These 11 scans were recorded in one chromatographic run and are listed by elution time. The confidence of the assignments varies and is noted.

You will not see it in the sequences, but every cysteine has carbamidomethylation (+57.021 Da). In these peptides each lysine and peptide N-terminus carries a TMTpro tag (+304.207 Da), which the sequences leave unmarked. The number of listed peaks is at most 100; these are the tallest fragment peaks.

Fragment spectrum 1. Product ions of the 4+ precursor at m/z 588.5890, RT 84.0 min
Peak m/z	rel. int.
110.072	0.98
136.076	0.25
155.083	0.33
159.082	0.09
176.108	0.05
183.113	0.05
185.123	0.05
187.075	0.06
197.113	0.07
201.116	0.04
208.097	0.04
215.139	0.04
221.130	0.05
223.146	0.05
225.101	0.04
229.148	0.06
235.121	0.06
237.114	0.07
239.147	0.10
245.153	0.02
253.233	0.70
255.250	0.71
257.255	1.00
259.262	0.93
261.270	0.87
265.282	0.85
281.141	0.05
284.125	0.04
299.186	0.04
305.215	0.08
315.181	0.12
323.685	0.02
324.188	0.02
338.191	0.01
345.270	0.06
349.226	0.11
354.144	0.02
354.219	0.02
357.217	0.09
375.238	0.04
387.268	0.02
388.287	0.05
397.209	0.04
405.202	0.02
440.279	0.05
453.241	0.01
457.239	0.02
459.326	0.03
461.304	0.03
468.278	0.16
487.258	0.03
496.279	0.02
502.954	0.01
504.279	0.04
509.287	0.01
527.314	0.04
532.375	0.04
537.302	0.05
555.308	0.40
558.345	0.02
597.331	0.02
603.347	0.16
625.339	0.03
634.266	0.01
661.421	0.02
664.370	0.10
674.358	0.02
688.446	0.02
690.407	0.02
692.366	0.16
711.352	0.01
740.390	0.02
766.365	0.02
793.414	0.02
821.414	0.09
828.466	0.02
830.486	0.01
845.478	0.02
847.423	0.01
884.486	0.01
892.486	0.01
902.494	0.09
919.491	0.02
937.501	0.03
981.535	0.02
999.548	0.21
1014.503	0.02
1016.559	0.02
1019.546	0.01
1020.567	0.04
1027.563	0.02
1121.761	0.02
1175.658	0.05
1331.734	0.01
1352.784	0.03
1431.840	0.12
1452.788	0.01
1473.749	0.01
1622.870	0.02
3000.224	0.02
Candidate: YSHEVKPGEIVEISR - 99%
PTMs: only the fixed ones
Error: +5.4 ppm
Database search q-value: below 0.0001
Protein's organism: Cricetulus griseus
Neutral mass: 2350.327 Da
Peak labels: 110.072: imm(H), 136.076: imm(Y), 284.125: int PGE, 305.215: cleaved tag, 354.144: int SHE, 375.238: y3, 397.209: int PGEI, 440.279: a1, 468.278: b1, 487.258: y4-NH3, 496.279: int PGEIV, 502.954: b8^3+, 504.279: y4, 527.314: a2, 537.302: b2-H2O, 555.308: b2, 603.347: y5, 661.421: int EVK, 664.370: a3, 674.358: b3-H2O, 692.366: b3, 793.414: a4, 821.414: b4, 830.486: y12^2+, 845.478: y7, 884.486: y8-H2O, 902.494: y8, 981.535: y9-H2O, 999.548: y9, 1352.784: b6, 1431.840: y10

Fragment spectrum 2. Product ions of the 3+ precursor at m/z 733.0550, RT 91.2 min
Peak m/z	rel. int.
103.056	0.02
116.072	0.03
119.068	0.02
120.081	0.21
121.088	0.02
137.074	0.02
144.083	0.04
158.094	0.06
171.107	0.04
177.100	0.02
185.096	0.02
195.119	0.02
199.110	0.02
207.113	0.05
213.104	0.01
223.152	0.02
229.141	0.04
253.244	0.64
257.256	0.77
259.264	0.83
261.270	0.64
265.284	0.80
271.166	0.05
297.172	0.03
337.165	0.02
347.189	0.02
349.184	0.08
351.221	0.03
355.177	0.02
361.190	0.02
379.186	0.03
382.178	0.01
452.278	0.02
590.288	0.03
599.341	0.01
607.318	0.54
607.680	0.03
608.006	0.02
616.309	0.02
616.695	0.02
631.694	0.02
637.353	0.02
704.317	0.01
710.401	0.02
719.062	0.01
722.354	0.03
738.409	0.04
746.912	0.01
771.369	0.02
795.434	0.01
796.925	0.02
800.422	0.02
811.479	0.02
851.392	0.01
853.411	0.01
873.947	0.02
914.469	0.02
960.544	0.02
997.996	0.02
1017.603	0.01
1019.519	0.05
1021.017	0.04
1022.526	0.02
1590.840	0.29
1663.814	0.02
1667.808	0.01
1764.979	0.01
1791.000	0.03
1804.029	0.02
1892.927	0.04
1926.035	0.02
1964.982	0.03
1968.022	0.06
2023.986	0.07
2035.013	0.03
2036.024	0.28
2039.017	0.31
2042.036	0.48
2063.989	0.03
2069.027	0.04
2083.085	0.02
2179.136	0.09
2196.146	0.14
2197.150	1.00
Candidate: FGQYNKEDPTSFR - 90%
PTMs: only the fixed ones
Error: -1.3 ppm
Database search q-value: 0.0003
Neutral mass: 2196.143 Da
Peak labels: 120.081: imm(F), 158.094: y1-NH3, 452.278: b1, 590.288: y5-NH3, 607.318: y5, 637.353: b3, 722.354: y6, 738.409: b7^2+, 800.422: b4, 851.392: y7, 914.469: b5, 1590.840: b8, 2197.150: p

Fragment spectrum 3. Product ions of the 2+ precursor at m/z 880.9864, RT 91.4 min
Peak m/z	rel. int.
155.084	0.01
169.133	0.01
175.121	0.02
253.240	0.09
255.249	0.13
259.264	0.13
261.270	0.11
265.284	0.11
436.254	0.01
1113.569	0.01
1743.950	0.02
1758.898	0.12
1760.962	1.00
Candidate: MLVSGQGPVVENAR - 60% or another sequence or form - 40%
Neutral mass: 1759.958 Da
Peak labels: 175.121: y1, 436.254: b1, 1113.569: y11, 1760.962: p

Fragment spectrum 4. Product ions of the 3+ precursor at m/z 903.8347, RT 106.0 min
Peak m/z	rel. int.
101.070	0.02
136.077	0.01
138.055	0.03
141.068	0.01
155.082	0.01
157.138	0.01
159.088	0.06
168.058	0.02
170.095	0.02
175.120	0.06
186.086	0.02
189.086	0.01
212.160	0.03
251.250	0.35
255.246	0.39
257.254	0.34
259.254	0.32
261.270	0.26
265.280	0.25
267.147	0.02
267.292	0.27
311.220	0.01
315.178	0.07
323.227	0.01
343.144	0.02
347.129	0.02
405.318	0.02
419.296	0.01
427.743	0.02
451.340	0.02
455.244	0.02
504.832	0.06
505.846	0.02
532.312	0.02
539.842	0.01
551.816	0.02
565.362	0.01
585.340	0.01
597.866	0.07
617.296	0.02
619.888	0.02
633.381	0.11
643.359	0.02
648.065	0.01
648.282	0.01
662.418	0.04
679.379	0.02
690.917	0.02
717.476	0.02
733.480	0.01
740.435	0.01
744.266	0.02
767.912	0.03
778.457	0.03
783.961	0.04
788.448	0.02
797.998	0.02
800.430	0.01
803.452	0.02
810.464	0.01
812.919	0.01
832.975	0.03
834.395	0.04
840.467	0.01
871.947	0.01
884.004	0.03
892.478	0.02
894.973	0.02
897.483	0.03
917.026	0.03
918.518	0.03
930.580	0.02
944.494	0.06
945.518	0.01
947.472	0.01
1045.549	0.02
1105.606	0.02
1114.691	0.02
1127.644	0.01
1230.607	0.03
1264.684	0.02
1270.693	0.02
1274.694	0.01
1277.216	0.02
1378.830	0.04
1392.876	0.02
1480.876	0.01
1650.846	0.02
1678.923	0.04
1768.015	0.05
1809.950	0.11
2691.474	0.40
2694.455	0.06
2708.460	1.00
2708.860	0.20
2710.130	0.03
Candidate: KEAAWAITNATSGGTPEQIR - 90%
PTMs: only the fixed ones
Error: +2.9 ppm
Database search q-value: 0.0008
Neutral mass: 2708.482 Da
Peak labels: 101.070: imm(Q), 175.120: y1, 597.866: b5^2+, 633.381: b6^2+, 740.435: b8^2+, 788.448: b9-H2O^2+, 800.430: y7, 832.975: b10^2+, 918.518: b12-NH3^2+, 944.494: y9, 1230.607: y12, 1378.830: b7

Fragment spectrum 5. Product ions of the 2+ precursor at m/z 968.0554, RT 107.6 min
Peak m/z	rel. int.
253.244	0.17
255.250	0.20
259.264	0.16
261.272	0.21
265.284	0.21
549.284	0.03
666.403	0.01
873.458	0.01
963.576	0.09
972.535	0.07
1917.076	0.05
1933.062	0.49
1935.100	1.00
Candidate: EDPNLVPSITNK - 90%
PTMs: only the fixed ones
Error: -0.4 ppm
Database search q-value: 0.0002
Protein's organism: Cricetulus griseus
Neutral mass: 1934.096 Da
Peak labels: 549.284: b2, 666.403: y3, 873.458: b5, 963.576: y6, 972.535: b6, 1935.100: p

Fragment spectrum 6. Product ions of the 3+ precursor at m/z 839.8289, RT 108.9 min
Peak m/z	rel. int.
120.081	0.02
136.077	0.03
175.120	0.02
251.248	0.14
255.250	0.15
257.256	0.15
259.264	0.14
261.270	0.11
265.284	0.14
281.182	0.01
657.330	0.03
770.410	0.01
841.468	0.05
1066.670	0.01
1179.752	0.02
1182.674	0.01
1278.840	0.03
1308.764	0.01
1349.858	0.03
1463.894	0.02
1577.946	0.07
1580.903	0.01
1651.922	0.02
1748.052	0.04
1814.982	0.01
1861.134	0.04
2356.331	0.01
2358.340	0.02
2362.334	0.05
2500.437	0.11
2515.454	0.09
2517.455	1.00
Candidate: LKSELVANNVALPAGEQR - 90%
PTMs: only the fixed ones
Error: +3.1 ppm
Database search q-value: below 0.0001
Neutral mass: 2516.465 Da
Peak labels: 175.120: y1, 657.330: y6, 770.410: y7, 1066.670: b4, 1179.752: b5, 1278.840: b6, 1349.858: b7, 1463.894: b8, 1577.946: b9, 1748.052: b11, 1861.134: b12, 2517.455: p

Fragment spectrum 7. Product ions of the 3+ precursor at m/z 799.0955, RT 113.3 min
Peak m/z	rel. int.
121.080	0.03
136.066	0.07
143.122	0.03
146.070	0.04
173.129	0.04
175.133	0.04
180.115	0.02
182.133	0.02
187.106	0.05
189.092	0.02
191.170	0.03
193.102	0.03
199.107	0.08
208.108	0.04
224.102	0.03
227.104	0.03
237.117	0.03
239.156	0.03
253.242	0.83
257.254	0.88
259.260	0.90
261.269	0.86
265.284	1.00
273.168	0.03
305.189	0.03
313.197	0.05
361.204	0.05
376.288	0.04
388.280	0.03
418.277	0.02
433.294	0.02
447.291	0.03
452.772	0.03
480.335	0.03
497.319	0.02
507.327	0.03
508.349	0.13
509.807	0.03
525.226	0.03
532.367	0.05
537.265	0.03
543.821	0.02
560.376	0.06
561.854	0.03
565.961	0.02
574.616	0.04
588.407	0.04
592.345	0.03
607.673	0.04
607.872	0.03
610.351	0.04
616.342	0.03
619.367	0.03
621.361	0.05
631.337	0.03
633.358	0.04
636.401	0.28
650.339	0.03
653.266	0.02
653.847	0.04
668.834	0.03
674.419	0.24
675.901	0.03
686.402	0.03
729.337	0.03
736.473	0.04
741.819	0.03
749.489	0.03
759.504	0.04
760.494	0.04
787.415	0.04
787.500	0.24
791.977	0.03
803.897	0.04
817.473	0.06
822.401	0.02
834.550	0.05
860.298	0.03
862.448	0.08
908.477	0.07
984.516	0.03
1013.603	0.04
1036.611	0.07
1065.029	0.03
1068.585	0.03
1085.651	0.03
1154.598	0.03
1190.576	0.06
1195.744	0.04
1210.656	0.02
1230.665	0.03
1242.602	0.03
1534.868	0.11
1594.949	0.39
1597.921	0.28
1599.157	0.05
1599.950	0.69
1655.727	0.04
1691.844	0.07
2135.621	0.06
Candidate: AALNLPEAASCDEIQGK - 90%
PTMs: only the fixed ones
Error: -2.6 ppm
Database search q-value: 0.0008
Neutral mass: 2394.265 Da
Peak labels: 447.291: b2, 508.349: y2, 560.376: b3, 636.401: y3, 650.339: y15^3+, 674.419: b4, 749.489: y4, 759.504: a5, 787.500: b5, 1013.603: b7

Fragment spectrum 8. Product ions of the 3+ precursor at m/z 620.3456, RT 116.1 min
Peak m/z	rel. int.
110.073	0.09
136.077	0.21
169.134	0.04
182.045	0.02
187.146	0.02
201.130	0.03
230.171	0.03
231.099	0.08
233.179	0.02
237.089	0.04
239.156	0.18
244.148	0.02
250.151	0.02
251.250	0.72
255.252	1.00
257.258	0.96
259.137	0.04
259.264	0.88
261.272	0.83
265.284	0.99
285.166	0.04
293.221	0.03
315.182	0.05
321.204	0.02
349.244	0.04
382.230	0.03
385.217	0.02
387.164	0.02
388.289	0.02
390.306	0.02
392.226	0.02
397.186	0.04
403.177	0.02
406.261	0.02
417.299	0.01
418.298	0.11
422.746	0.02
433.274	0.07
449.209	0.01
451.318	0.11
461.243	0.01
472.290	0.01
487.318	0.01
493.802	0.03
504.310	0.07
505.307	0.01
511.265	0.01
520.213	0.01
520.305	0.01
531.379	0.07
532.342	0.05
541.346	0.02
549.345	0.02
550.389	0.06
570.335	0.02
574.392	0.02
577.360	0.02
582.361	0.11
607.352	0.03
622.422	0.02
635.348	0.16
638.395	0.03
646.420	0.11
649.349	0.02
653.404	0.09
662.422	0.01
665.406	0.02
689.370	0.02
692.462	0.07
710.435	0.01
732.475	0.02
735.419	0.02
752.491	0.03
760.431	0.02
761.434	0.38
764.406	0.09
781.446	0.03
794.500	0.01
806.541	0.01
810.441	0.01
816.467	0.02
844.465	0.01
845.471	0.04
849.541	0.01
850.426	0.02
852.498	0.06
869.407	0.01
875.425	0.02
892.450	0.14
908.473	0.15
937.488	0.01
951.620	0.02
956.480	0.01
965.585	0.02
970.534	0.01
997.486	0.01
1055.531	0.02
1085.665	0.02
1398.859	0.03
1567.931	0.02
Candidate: LIDDM[Oxidation]VAQAMK - 90%
PTMs: oxidation on M5
Error: -2.1 ppm
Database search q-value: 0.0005
Neutral mass: 1858.015 Da
Peak labels: 390.306: a1, 418.298: b1, 451.318: y1, 531.379: b2, 582.361: y2, 646.420: b3, 653.404: y3, 761.434: b4, 781.446: y4, 852.498: y5, 908.473: b5

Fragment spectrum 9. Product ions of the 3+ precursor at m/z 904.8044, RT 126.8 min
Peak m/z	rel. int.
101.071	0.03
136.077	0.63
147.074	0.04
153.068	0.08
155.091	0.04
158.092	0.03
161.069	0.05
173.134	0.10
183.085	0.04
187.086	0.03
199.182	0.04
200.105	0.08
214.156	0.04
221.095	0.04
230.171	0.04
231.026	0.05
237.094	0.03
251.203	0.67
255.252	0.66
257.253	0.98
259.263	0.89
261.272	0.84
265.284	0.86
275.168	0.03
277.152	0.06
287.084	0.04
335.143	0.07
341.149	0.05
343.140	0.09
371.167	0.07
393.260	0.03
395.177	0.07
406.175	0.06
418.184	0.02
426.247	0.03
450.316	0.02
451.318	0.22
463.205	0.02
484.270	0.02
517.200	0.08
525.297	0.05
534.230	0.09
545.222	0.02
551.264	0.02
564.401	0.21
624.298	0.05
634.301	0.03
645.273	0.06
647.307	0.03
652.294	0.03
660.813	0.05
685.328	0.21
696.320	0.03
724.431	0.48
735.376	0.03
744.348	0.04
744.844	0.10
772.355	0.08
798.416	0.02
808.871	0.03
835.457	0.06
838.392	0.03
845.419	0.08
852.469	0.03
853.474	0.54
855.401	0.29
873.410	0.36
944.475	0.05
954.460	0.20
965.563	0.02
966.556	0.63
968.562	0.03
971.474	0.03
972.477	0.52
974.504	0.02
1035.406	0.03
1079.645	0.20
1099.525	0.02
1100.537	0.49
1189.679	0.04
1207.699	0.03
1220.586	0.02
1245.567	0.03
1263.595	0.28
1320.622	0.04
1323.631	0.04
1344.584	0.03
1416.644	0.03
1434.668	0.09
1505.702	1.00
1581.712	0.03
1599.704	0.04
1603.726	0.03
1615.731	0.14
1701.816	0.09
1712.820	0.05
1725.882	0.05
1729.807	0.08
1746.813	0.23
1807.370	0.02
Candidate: GYCSTVQYGNAQIIECLK - 99%
PTMs: only the fixed ones
Error: +0.2 ppm
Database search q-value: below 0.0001
Neutral mass: 2711.391 Da
Peak labels: 101.071: imm(Q), 136.077: imm(Y), 371.167: int GNAQ, 451.318: y1, 525.297: b2, 564.401: y2, 685.328: b3, 724.431: y3, 772.355: b4, 798.416: y11-NH3^2+, 835.457: y4-H2O, 853.474: y4, 855.401: b5-H2O, 873.410: b5, 944.475: a6, 954.460: b6-H2O, 966.556: y5, 972.477: b6, 1079.645: y6, 1100.537: b7, 1189.679: y7-H2O, 1207.699: y7, 1245.567: b8-H2O, 1263.595: b8, 1320.622: b9, 1416.644: b10-H2O, 1434.668: b10, 1505.702: b11, 1615.731: b12-H2O, 1729.807: b13-NH3, 1746.813: b13

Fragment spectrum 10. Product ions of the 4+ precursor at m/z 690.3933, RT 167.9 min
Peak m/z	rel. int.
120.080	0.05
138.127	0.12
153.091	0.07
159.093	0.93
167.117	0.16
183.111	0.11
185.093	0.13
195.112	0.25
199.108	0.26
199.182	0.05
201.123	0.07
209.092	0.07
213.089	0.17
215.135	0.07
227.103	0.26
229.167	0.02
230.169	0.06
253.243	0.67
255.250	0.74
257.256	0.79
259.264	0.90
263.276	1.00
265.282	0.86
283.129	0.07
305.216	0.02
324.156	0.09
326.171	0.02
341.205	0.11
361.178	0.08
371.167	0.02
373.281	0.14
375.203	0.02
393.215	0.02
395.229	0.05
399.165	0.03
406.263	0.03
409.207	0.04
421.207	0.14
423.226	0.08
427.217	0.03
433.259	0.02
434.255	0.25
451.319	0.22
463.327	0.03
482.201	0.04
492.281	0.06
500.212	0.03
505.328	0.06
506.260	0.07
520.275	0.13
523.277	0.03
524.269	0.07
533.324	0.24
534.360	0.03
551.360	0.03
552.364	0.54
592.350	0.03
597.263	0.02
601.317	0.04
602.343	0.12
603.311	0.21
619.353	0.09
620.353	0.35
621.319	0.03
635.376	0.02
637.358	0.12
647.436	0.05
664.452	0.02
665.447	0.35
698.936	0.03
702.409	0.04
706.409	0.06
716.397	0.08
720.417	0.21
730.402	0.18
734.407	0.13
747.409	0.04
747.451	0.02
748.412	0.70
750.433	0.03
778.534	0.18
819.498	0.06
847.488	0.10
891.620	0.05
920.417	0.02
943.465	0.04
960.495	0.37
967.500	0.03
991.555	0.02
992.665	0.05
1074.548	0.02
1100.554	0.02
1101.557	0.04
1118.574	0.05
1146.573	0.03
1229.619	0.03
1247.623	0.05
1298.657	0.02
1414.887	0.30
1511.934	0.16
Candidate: EVSQPDWTPPPEVTLLLTK - 99%
PTMs: only the fixed ones
Error: -0.3 ppm
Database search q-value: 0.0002
Neutral mass: 2757.544 Da
Peak labels: 159.093: imm(W), 305.216: cleaved tag, 324.156: int PPE, 326.171: int PEV, 393.215: int TPPP, 399.165: int PDW, 406.263: a1, 421.207: int PPPE, 423.226: int PPEV, 427.217: int PEVT, 434.255: b1, 451.319: y1, 500.212: int PDWT, 505.328: a2, 520.275: int PPPEV, 524.269: int PPEVT, 533.324: b2, 534.360: y2-H2O, 552.364: y2, 597.263: int PDWTP, 602.343: b3-H2O, 620.353: b3, 621.319: int PPPEVT, 637.358: int PPEVTL, 647.436: y3-H2O, 665.447: y3, 698.936: y10-H2O^2+, 720.417: a4, 730.402: b4-H2O, 748.412: b4, 778.534: y4, 891.620: y5, 943.465: b6-NH3, 960.495: b6, 992.665: y6, 1118.574: a7, 1146.573: b7, 1229.619: b8-H2O, 1247.623: b8, 1414.887: y10, 1511.934: y11

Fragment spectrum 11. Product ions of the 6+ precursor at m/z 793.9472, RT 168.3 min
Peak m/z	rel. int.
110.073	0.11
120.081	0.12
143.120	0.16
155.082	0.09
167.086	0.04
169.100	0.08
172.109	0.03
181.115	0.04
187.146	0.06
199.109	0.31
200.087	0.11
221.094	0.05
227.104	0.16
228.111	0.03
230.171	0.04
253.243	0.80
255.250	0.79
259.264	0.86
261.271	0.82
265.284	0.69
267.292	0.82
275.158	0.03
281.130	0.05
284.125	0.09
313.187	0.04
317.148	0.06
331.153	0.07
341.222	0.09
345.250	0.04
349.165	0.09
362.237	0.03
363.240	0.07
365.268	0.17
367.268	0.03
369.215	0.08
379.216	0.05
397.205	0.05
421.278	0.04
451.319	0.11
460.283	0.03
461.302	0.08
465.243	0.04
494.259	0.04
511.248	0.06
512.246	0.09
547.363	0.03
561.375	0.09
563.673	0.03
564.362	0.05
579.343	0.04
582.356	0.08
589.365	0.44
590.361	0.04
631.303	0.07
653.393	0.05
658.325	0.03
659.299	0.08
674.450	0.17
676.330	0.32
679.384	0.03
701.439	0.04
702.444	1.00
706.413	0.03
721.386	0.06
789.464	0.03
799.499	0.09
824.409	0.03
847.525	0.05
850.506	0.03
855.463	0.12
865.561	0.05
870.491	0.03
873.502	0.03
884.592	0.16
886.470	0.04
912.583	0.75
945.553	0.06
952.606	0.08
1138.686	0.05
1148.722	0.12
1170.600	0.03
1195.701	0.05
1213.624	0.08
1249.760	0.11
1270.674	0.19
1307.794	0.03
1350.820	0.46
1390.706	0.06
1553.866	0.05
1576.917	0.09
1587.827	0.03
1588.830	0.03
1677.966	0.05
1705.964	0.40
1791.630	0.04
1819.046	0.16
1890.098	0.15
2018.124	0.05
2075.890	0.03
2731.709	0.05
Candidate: QSKPVTTPEEIAQVATISANGDKDIGNIISDAMK - 90%
PTMs: only the fixed ones
Error: +2.7 ppm
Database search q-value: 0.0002
Neutral mass: 4757.640 Da
Peak labels: 451.319: y1, 582.356: y2, 653.393: y3, 855.463: y5, 945.553: b12^2+, 952.606: b3, 1148.722: b5, 1170.600: y17-NH3^2+, 1249.760: b6, 1350.820: b7, 1576.917: b9, 1677.966: a10, 1705.964: b10, 1819.046: b11, 1890.098: b12, 2018.124: b13

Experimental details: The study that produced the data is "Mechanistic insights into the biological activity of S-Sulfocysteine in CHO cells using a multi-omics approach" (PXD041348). The sample was sourced from Cricetulus griseus. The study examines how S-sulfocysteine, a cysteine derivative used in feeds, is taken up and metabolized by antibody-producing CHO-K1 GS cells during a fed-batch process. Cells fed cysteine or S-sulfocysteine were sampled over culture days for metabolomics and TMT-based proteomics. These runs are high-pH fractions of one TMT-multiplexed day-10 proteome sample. The sample: run type: fraction series; strain: CHO-K1 GS; material: cells; extract: tryptic peptides, high pH reversed-phase fraction; fraction: fraction 3. Digestion enzyme: trypsin. Acquired on timsTOF Pro.